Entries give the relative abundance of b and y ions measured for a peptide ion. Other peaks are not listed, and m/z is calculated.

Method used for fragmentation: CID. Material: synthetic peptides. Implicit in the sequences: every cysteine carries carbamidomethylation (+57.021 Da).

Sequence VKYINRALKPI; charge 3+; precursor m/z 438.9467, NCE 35
m/z: 228.171 | abundance: 6 | ann: b2;
m/z: 229.155 | abundance: 13 | ann: y2;
m/z: 357.250 | abundance: 1 | ann: y3;
m/z: 391.234 | abundance: 2 | ann: b3;
m/z: 406.261 | abundance: 19 | ann: y7++;
m/z: 462.803 | abundance: 9 | ann: y8++;
m/z: 479.795 | abundance: 2 | ann: b8++;
m/z: 544.335 | abundance: 100 | ann: y9++;
m/z: 592.369 | abundance: 2 | ann: b10++;
m/z: 608.382 | abundance: 11 | ann: y10++

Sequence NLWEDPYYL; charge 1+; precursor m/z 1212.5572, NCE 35
m/z: 414.214 | abundance: 3 | ann: b3;
m/z: 458.229 | abundance: 1 | ann: y3;
m/z: 543.256 | abundance: 2 | ann: b4;
m/z: 555.281 | abundance: 28 | ann: y4;
m/z: 658.283 | abundance: 6 | ann: b5;
m/z: 670.308 | abundance: 11 | ann: y5;
m/z: 799.351 | abundance: 5 | ann: y6;
m/z: 918.399 | abundance: 20 | ann: b7;
m/z: 985.430 | abundance: 14 | ann: y7;
m/z: 1081.463 | abundance: 100 | ann: b8;
m/z: 1098.514 | abundance: 2 | ann: y8

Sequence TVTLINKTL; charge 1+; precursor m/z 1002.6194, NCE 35
m/z: 302.171 | abundance: 3 | ann: b3;
m/z: 361.245 | abundance: 3 | ann: y3;
m/z: 415.255 | abundance: 10 | ann: b4;
m/z: 475.287 | abundance: 14 | ann: y4;
m/z: 528.339 | abundance: 17 | ann: b5;
m/z: 588.372 | abundance: 9 | ann: y5;
m/z: 642.382 | abundance: 9 | ann: b6;
m/z: 701.456 | abundance: 8 | ann: y6;
m/z: 770.477 | abundance: 20 | ann: b7;
m/z: 802.503 | abundance: 16 | ann: y7;
m/z: 871.525 | abundance: 100 | ann: b8

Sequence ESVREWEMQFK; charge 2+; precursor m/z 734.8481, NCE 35
m/z: 294.181 | abundance: 32 | ann: y2;
m/z: 422.240 | abundance: 10 | ann: y3;
m/z: 458.712 | abundance: 4 | ann: b7++;
m/z: 472.251 | abundance: 12 | ann: b4;
m/z: 499.226 | abundance: 2 | ann: y7++;
m/z: 524.232 | abundance: 4 | ann: b8++;
m/z: 553.280 | abundance: 54 | ann: y4;
m/z: 577.277 | abundance: 4 | ann: y8++;
m/z: 588.261 | abundance: 22 | ann: b9++;
m/z: 601.294 | abundance: 100 | ann: b5;
m/z: 626.811 | abundance: 6 | ann: y9++;
m/z: 661.795 | abundance: 12 | ann: b10++;
m/z: 670.327 | abundance: 64 | ann: y10++;
m/z: 682.323 | abundance: 14 | ann: y5;
m/z: 787.373 | abundance: 16 | ann: b6;
m/z: 868.402 | abundance: 16 | ann: y6;
m/z: 916.416 | abundance: 84 | ann: b7;
m/z: 997.445 | abundance: 12 | ann: y7;
m/z: 1047.456 | abundance: 48 | ann: b8;
m/z: 1153.546 | abundance: 2 | ann: y8;
m/z: 1175.515 | abundance: 78 | ann: b9;
m/z: 1322.583 | abundance: 38 | ann: b10

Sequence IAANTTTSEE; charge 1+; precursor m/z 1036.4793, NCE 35
m/z: 465.183 | abundance: 2 | ann: y4;
m/z: 471.256 | abundance: 4 | ann: b5;
m/z: 566.230 | abundance: 6 | ann: y5;
m/z: 572.304 | abundance: 5 | ann: b6;
m/z: 667.278 | abundance: 7 | ann: y6;
m/z: 673.352 | abundance: 8 | ann: b7;
m/z: 760.384 | abundance: 22 | ann: b8;
m/z: 781.321 | abundance: 14 | ann: y7;
m/z: 852.358 | abundance: 100 | ann: y8;
m/z: 889.426 | abundance: 64 | ann: b9;
m/z: 923.395 | abundance: 9 | ann: y9

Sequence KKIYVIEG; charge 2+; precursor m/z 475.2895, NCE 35
m/z: 205.082 | abundance: 23 | ann: y2;
m/z: 257.197 | abundance: 4 | ann: b2;
m/z: 316.710 | abundance: 1 | ann: b5++;
m/z: 318.166 | abundance: 17 | ann: y3;
m/z: 370.281 | abundance: 11 | ann: b3;
m/z: 373.252 | abundance: 13 | ann: b6++;
m/z: 411.242 | abundance: 2 | ann: y7++;
m/z: 417.234 | abundance: 5 | ann: y4;
m/z: 437.773 | abundance: 100 | ann: b7++;
m/z: 533.345 | abundance: 9 | ann: b4;
m/z: 580.298 | abundance: 7 | ann: y5;
m/z: 632.413 | abundance: 39 | ann: b5;
m/z: 693.382 | abundance: 3 | ann: y6;
m/z: 745.497 | abundance: 97 | ann: b6;
m/z: 821.477 | abundance: 8 | ann: y7;
m/z: 874.540 | abundance: 1 | ann: b7

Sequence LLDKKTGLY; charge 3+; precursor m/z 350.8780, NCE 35
m/z: 182.081 | abundance: 29 | ann: y1;
m/z: 227.175 | abundance: 17 | ann: b2;
m/z: 342.202 | abundance: 6 | ann: b3;
m/z: 355.216 | abundance: 5 | ann: y6++;
m/z: 378.734 | abundance: 3 | ann: b7++;
m/z: 412.729 | abundance: 85 | ann: y7++;
m/z: 435.276 | abundance: 22 | ann: b8++;
m/z: 469.271 | abundance: 100 | ann: y8++;
m/z: 470.297 | abundance: 53 | ann: b4;
m/z: 581.329 | abundance: 2 | ann: y5;
m/z: 756.461 | abundance: 5 | ann: b7

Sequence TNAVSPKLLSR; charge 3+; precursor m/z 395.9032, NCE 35
m/z: 216.098 | abundance: 13 | ann: b2;
m/z: 244.663 | abundance: 1 | ann: y4++;
m/z: 262.151 | abundance: 2 | ann: y2;
m/z: 287.135 | abundance: 5 | ann: b3;
m/z: 308.711 | abundance: 3 | ann: y5++;
m/z: 357.237 | abundance: 5 | ann: y6++;
m/z: 375.235 | abundance: 4 | ann: y3;
m/z: 386.203 | abundance: 3 | ann: b4;
m/z: 400.753 | abundance: 31 | ann: y7++;
m/z: 450.287 | abundance: 23 | ann: y8++;
m/z: 485.806 | abundance: 100 | ann: y9++;
m/z: 488.319 | abundance: 3 | ann: y4;
m/z: 542.827 | abundance: 17 | ann: y10++

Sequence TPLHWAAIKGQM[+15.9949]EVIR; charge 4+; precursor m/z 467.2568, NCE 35
m/z: 199.108 | abundance: 2 | ann: b2;
m/z: 288.203 | abundance: 6 | ann: y2;
m/z: 318.169 | abundance: 5 | ann: b5++;
m/z: 340.199 | abundance: 6 | ann: b9+++;
m/z: 353.687 | abundance: 10 | ann: b6++;
m/z: 387.271 | abundance: 6 | ann: y3;
m/z: 389.206 | abundance: 2 | ann: b7++;
m/z: 424.718 | abundance: 2 | ann: y7++;
m/z: 449.251 | abundance: 10 | ann: b4;
m/z: 488.766 | abundance: 7 | ann: y8++;
m/z: 493.919 | abundance: 4 | ann: b13+++;
m/z: 516.314 | abundance: 4 | ann: y4;
m/z: 518.945 | abundance: 13 | ann: y13+++;
m/z: 545.308 | abundance: 14 | ann: y9++;
m/z: 556.640 | abundance: 56 | ann: y14+++;
m/z: 580.826 | abundance: 55 | ann: y10++;
m/z: 588.991 | abundance: 100 | ann: y15+++;
m/z: 616.345 | abundance: 23 | ann: y11++;
m/z: 706.367 | abundance: 1 | ann: b6;
m/z: 709.385 | abundance: 12 | ann: y12++;
m/z: 740.374 | abundance: 2 | ann: b13++;
m/z: 777.404 | abundance: 2 | ann: b7;
m/z: 848.429 | abundance: 2 | ann: y7

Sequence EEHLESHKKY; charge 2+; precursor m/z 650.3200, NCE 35
m/z: 310.176 | abundance: 21 | ann: y2;
m/z: 396.151 | abundance: 8 | ann: b3;
m/z: 431.688 | abundance: 3 | ann: b7++;
m/z: 438.271 | abundance: 6 | ann: y3;
m/z: 452.748 | abundance: 1 | ann: y7++;
m/z: 495.736 | abundance: 21 | ann: b8++;
m/z: 509.235 | abundance: 8 | ann: b4;
m/z: 521.277 | abundance: 77 | ann: y8++;
m/z: 559.783 | abundance: 100 | ann: b9++;
m/z: 585.799 | abundance: 3 | ann: y9++;
m/z: 638.278 | abundance: 22 | ann: b5;
m/z: 662.362 | abundance: 32 | ann: y5;
m/z: 725.310 | abundance: 12 | ann: b6;
m/z: 791.405 | abundance: 11 | ann: y6;
m/z: 862.369 | abundance: 8 | ann: b7;
m/z: 904.489 | abundance: 21 | ann: y7;
m/z: 990.464 | abundance: 32 | ann: b8;
m/z: 1041.548 | abundance: 6 | ann: y8

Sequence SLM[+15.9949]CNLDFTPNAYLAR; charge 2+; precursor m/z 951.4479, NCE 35
m/z: 348.159 | abundance: 1 | ann: b3;
m/z: 359.240 | abundance: 6 | ann: y3;
m/z: 522.303 | abundance: 10 | ann: y4;
m/z: 593.341 | abundance: 4 | ann: y5;
m/z: 622.232 | abundance: 2 | ann: b5;
m/z: 707.383 | abundance: 3 | ann: y6;
m/z: 735.316 | abundance: 13 | ann: b6;
m/z: 777.872 | abundance: 2 | ann: y13++;
m/z: 804.436 | abundance: 100 | ann: y7;
m/z: 850.343 | abundance: 16 | ann: b7;
m/z: 851.390 | abundance: 18 | ann: y14++;
m/z: 905.484 | abundance: 67 | ann: y8;
m/z: 907.932 | abundance: 6 | ann: y15++;
m/z: 997.412 | abundance: 21 | ann: b8;
m/z: 1052.552 | abundance: 29 | ann: y9;
m/z: 1098.459 | abundance: 29 | ann: b9;
m/z: 1167.579 | abundance: 46 | ann: y10;
m/z: 1280.663 | abundance: 11 | ann: y11;
m/z: 1309.555 | abundance: 2 | ann: b11;
m/z: 1380.592 | abundance: 7 | ann: b12;
m/z: 1394.706 | abundance: 6 | ann: y12;
m/z: 1543.656 | abundance: 6 | ann: b13;
m/z: 1554.737 | abundance: 8 | ann: y13;
m/z: 1656.740 | abundance: 5 | ann: b14;
m/z: 1727.777 | abundance: 5 | ann: b15

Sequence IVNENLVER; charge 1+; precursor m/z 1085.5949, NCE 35
m/z: 327.203 | abundance: 7 | ann: b3;
m/z: 403.230 | abundance: 4 | ann: y3;
m/z: 456.245 | abundance: 7 | ann: b4;
m/z: 516.314 | abundance: 7 | ann: y4;
m/z: 570.288 | abundance: 23 | ann: b5;
m/z: 630.357 | abundance: 100 | ann: y5;
m/z: 683.372 | abundance: 29 | ann: b6;
m/z: 759.400 | abundance: 11 | ann: y6;
m/z: 782.441 | abundance: 10 | ann: b7;
m/z: 873.442 | abundance: 4 | ann: y7;
m/z: 911.483 | abundance: 6 | ann: b8;
m/z: 972.511 | abundance: 8 | ann: y8